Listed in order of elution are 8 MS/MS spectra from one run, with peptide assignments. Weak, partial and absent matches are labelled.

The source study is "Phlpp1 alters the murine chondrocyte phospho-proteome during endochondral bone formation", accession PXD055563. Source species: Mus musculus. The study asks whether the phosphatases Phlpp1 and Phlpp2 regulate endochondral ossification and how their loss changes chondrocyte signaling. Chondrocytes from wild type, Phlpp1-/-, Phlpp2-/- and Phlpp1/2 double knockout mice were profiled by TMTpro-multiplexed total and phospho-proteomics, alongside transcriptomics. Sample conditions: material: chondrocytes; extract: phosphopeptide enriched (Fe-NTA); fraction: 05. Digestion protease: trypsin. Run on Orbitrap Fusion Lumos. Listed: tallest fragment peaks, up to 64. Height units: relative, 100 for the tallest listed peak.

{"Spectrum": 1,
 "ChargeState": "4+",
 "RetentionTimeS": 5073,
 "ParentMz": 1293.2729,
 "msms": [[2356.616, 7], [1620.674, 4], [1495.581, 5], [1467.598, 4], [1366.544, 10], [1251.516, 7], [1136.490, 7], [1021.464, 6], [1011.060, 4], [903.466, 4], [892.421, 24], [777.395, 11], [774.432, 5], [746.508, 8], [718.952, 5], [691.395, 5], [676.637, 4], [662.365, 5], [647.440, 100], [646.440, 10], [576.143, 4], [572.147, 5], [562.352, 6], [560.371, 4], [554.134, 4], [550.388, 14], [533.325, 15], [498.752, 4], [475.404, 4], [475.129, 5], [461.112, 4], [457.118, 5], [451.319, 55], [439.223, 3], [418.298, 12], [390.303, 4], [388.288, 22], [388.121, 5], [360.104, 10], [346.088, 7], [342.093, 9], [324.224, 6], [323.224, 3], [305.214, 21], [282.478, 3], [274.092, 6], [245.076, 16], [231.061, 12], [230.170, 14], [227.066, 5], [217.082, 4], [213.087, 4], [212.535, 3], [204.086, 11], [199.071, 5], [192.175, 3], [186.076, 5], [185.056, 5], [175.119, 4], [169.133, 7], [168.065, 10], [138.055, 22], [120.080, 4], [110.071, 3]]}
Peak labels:
120.080  Imm-F
217.082  DE-CO internal
227.066  DE-H2O internal
231.061  DD internal
245.076  DE internal
305.214  cleaved tag
324.224  y3(2+)
342.093  DED-H2O internal
346.088  DDD internal
360.104  DED internal
390.303  a1
418.298  b1
451.319  y1
461.112  DDDD internal
475.129  DEDD internal
533.325  b2
550.388  y2
562.352  EK[+304.2071] internal
647.440  y3
662.365  b3
691.395  EEK[+304.2071] internal
718.952  y7(2+)
746.508  y4
777.395  b4
892.421  b5
1021.464  b6
1136.490  b7
1251.516  b8
1366.544  b9
1467.598  a10
1495.581  b10
Putative peptide: [+304.2071]-LDEDDEDDDEDDEDDEDDDDDDFDEEET[+79.9663]EEK[+304.2071]VPVK[+304.2071] (90%)
Modifications: a TMTpro tag on the N-terminus, phosphorylation on T28, a TMTpro tag on K31 and a TMTpro tag on K35
Monoisotopic mass: 5169.0620 Da
Mass error: +0.1 ppm
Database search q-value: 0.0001
Order not shown by the fragments: D11-T28, E29-K31

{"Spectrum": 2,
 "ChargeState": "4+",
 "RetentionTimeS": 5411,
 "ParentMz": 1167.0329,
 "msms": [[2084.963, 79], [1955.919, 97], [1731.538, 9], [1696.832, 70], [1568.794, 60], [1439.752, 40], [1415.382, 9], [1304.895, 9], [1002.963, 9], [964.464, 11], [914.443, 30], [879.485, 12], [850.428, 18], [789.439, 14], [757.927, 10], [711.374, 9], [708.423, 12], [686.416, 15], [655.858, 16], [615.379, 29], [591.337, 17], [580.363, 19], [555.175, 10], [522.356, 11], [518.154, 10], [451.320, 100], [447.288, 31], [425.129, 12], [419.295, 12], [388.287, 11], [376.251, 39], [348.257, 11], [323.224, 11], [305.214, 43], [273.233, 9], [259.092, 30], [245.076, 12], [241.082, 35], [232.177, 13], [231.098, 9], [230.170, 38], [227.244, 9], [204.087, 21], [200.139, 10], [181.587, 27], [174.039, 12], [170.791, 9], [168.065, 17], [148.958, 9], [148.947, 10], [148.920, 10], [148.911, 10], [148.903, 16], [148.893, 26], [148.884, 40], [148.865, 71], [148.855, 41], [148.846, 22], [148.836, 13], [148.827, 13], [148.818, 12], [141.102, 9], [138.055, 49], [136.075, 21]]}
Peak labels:
136.075  Imm-Y
305.214  cleaved tag
451.320  y1
580.363  y2
591.337  b5(2+)
655.858  b6(2+)
708.423  y3
711.374  b7-H2O(2+)
879.485  y5
1439.752  b7
1568.794  b8
1955.919  b11
2084.963  b12
Putative peptide: [+304.2071]-GEK[+304.2071]EEEEEEEEEINIYAVTEEES[+79.9663]DEEGNQEK[+304.2071] (55%) or [+304.2071]-GEK[+304.2071]EEEEEEEEEINIYAVT[+79.9663]EEESDEEGNQEK[+304.2071] (30%) or [+304.2071]-GEK[+304.2071]EEEEEEEEEINIY[+79.9663]AVTEEESDEEGNQEK[+304.2071] (5%)
Positional isomers that this scan does not fully resolve.

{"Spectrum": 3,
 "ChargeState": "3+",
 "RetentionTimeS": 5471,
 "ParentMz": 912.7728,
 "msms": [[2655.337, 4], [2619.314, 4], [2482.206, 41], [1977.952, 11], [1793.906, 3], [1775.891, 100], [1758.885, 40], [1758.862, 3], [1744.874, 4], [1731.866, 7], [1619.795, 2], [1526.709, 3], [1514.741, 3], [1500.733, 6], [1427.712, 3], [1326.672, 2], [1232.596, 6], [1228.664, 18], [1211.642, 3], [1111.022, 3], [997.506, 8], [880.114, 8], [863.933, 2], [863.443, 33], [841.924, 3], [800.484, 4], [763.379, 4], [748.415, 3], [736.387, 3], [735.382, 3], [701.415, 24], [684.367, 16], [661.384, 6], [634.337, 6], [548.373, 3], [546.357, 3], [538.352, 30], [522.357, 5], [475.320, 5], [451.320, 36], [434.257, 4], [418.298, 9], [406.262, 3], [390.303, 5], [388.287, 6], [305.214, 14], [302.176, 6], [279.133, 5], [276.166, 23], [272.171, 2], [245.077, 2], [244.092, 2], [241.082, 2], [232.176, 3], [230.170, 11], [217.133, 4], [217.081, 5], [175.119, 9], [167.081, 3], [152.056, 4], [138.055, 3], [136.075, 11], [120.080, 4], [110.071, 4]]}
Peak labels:
120.080  Imm-F
175.119  y1
217.081  TD internal
244.092  GAD internal
276.166  y2
305.214  cleaved tag
390.303  a1
418.298  b1
475.320  b2
546.357  b3
661.384  b4
684.367  y6-H3PO4
748.415  b5
863.443  b6
880.114  p-H3PO4(3+)
1111.022  y21-H3PO4(2+)
1228.664  y11-H3PO4
1775.891  y16-H3PO4
1977.952  y18-H3PO4
Putative peptide: [+304.2071]-LGADSDPFSTDTLSSRPLS[+79.9663]ETR (80%)

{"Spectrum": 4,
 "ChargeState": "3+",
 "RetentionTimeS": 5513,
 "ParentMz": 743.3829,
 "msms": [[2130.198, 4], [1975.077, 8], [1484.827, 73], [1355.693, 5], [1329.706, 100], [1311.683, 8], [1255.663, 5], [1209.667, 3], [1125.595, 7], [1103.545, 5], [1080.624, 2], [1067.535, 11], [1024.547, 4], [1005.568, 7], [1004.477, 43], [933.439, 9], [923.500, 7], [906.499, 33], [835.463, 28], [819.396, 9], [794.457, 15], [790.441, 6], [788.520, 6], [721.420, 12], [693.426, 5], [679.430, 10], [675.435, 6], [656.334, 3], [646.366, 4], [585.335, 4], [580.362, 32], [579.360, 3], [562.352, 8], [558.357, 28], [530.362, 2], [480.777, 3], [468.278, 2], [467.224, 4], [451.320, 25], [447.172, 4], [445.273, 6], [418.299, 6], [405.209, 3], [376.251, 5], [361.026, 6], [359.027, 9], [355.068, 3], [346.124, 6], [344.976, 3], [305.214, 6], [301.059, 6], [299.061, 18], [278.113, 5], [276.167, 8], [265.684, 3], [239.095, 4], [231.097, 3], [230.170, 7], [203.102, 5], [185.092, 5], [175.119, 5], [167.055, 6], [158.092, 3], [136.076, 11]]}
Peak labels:
136.076  Imm-Y
185.092  TT-H2O internal
203.102  TT internal
231.097  TE internal
278.113  YN internal
305.214  cleaved tag
346.124  TED internal
376.251  b1
445.273  b2-H3PO4
447.172  TTED internal
451.320  y1
558.357  b3-H3PO4
562.352  y2-H2O
580.362  y2
656.334  b3
679.430  y3
721.420  b4-H3PO4
794.457  y4
819.396  b4
835.463  b5-H3PO4
906.499  b6-H3PO4
923.500  y5
933.439  b5
1004.477  b6
1005.568  b7-H3PO4
1024.547  y6
1103.545  b7
1125.595  y7
Putative peptide: [+304.2071]-AS[+79.9663]LYNAVTTEDVEK[+304.2071] (99%)
Modifications: a TMTpro tag on the N-terminus, phosphorylation on S2 and a TMTpro tag on K14
Monoisotopic mass: 2227.1270 Da
Mass error: -0.1 ppm
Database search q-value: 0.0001
Order not shown by the fragments: S2-L3
Probably co-isolated: [+304.2071]-ISGLIYEETR (2+, m/z 742.92): y1 175.119, y2 276.167, y3 405.209, b4 675.435, b5 788.520, y9 1067.535, b7 1080.624, b8 1209.667

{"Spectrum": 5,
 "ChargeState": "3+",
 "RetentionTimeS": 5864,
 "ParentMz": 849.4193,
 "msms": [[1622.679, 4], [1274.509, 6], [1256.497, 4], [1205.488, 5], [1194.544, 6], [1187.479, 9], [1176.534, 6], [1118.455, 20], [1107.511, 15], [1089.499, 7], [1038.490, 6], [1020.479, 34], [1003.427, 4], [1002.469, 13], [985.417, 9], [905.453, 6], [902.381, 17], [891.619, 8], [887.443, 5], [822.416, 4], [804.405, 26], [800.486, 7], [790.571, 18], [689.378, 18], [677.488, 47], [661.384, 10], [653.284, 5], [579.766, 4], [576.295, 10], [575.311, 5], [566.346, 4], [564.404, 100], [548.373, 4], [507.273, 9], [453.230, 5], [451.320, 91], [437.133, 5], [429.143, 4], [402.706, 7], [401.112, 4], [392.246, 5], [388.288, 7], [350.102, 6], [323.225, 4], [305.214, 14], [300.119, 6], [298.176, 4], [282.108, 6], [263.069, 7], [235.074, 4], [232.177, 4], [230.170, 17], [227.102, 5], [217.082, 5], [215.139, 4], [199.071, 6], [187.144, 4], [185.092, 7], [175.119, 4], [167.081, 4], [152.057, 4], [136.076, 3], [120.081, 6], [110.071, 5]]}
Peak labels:
187.144  TL-CO internal
199.071  DT-H2O internal
215.139  TL internal
217.082  DT internal
235.074  SM[+15.9949] internal
263.069  M[+15.9949]D internal
305.214  cleaved tag
350.102  SM[+15.9949]D internal
392.246  b1
437.133  DSSM[+15.9949] internal
451.320  y1
507.273  b2
564.404  y2
576.295  b3-H3PO4
677.488  y3
689.378  b4-H3PO4
790.571  y4
804.405  b5-H3PO4
891.619  y5
902.381  b5
905.453  b6-H3PO4
985.417  b6-H2O
1003.427  b6
1107.511  b8-H3PO4
1118.455  b7
1187.479  b8-H2O
1194.544  b9-H3PO4
1205.488  b8
1274.509  b9-H2O
Putative peptide: [+304.2071]-SDS[+79.9663]LDTDSSM[+15.9949]DTTLILK[+304.2071] (95%)
Modifications: a TMTpro tag on the N-terminus, phosphorylation on S3, oxidation on M10 and a TMTpro tag on K17
Monoisotopic mass: 2545.2367 Da
Mass error: -0.3 ppm
Order not shown by the fragments: S3-D5, S9-T12

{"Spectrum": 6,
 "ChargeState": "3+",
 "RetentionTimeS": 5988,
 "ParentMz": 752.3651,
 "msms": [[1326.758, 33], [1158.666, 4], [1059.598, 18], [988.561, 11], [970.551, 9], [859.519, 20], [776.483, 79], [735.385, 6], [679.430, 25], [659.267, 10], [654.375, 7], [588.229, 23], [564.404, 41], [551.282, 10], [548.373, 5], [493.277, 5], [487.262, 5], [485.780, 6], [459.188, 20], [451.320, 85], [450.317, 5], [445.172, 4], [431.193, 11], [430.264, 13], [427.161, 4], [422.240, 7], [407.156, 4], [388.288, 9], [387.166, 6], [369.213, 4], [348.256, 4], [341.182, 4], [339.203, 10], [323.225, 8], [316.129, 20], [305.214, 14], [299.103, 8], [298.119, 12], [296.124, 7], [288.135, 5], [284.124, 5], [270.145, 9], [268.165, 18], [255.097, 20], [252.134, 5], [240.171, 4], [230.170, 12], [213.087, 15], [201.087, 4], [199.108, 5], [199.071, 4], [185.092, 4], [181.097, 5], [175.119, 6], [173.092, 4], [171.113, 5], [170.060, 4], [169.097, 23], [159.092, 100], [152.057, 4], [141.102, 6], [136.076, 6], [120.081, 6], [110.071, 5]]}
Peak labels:
141.102  PA-CO internal
159.092  Imm-W
169.097  PA internal
171.113  AV internal
173.092  AT internal
181.097  TP-H2O internal
185.092  PD-CO internal
199.108  TP internal
201.087  EA internal
213.087  PD internal
252.134  ATP-H2O internal
255.097  b2-H2O
268.165  PAV internal
270.145  ATP internal
288.135  EW-CO internal
298.119  EW-H2O internal
305.214  cleaved tag
316.129  EW internal
339.203  PAVA internal
341.182  AATP internal
369.213  TPAV internal
387.166  WEA internal
427.161  EWE-H2O internal
430.264  y5-H3PO4(2+)
431.193  a3
445.172  EWE internal
451.320  y1
459.188  b3
564.404  y2
588.229  b4
659.267  b5
679.430  y3
776.483  y4
859.519  y5-H3PO4
988.561  y6-H3PO4
1059.598  y7-H3PO4
1158.666  y8-H3PO4
1326.758  y10-H3PO4
Putative peptide: [+42.0106]-TEWEAATPAVAET[+79.9663]PDIK[+304.2071] (99%)
Modifications: acetylation on the N-terminus, phosphorylation on T13 and a TMTpro tag on K17
Monoisotopic mass: 2254.0731 Da
Mass error: +0.2 ppm
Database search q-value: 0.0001
Order not shown by the fragments: T1-W3, A6-T13

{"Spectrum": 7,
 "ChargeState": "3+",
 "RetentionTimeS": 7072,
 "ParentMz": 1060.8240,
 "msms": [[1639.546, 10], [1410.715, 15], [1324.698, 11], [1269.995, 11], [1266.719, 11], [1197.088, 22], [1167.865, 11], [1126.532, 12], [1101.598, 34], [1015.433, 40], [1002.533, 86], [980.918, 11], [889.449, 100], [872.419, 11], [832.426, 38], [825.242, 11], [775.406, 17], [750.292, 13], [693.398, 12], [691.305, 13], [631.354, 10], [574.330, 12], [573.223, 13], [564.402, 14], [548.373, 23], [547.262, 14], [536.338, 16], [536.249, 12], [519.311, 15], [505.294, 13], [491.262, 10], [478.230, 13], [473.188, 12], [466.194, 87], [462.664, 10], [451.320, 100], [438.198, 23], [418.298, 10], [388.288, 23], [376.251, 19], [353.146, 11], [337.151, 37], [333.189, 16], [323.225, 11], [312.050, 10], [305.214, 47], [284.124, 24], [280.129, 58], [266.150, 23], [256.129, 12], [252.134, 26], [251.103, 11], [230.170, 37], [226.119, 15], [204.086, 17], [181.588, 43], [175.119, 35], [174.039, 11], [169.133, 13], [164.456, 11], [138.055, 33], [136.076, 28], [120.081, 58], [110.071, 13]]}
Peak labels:
120.081  Imm-F
136.076  Imm-Y
175.119  y1
226.119  PQ internal
266.150  PPA internal
280.129  b3-H3PO4
284.124  PGE internal
333.189  y3
337.151  b4-H3PO4
466.194  b5-H3PO4
478.230  PPAPD internal
491.262  PQPPA internal
574.330  y6
631.354  y7
691.305  b7-H3PO4
775.406  y9
832.426  y10
872.419  y11-NH3
889.449  y11
1002.533  y12
1101.598  y13
Putative peptide: [+42.0106]-AS[+79.9663]PGEPQPPAPDTSSFDYLVIGGGSGGLASAR (90%)
Modifications: acetylation on the N-terminus and phosphorylation on S2
Monoisotopic mass: 3179.4449 Da
Mass error: +1.7 ppm
Order not shown by the fragments: A1-L19, G24-S25, G27-A29, S30-A31

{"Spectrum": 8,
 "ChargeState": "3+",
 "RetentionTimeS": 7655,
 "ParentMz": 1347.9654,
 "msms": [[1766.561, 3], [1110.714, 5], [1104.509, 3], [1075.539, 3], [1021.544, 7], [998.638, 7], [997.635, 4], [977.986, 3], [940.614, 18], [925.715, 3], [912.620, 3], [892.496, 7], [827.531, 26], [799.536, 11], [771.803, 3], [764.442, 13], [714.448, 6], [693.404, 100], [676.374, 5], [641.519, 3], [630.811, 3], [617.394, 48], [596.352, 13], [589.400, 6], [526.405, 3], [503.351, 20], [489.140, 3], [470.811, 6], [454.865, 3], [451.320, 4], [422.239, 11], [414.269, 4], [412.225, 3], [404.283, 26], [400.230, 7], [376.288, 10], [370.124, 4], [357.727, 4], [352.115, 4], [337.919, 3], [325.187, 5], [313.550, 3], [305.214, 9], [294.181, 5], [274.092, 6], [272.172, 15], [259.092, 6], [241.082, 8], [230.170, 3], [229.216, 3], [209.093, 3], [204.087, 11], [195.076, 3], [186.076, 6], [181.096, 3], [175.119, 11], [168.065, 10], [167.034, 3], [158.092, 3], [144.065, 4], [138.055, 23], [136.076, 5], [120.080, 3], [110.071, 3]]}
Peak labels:
136.076  Imm-Y
158.092  y1-NH3
175.119  y1
241.082  EE-H2O internal
259.092  EE internal
272.172  y2
294.181  PPV internal
305.214  cleaved tag
325.187  NPL internal
376.288  a1
400.230  y3
404.283  b1
422.239  PPVQ internal
503.351  b2
589.400  a3
596.352  y5
617.394  b3
676.374  y6-NH3
693.404  y6
714.448  b4
764.442  y7
799.536  a5
827.531  b5
892.496  y8
912.620  a6
940.614  b6
997.635  b7
1021.544  y9
1110.714  b8
Putative peptide: [+304.2071]-VVNPLIGLLGEYGGDS[+79.9663]DYEEEEEEEQAPPVQPR (45%) or [+304.2071]-VVNPLIGLLGEYGGDSDY[+79.9663]EEEEEEEQAPPVQPR (30%) or [+304.2071]-VVNPLIGLLGEY[+79.9663]GGDSDYEEEEEEEQAPPVQPR (25%)
Positional isomers that this scan does not fully resolve.